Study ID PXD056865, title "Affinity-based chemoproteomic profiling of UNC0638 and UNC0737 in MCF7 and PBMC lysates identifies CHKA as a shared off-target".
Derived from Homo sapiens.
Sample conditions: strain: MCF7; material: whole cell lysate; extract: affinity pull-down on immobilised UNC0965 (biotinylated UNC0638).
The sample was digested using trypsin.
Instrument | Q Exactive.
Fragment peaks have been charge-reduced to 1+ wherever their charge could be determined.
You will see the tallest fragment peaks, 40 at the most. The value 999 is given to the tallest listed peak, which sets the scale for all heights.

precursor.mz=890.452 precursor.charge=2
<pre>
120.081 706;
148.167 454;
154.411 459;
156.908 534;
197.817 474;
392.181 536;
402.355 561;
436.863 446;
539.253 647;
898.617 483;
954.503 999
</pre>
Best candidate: (ac)-TTFFTSVPPWIQDAK
Estimated probability: 0.60
Observed mass: 1778.889 Da
Peak labels:
* 954.503 = y8
* 392.181 = b3
* 539.253 = b4
* 120.081 = imm. F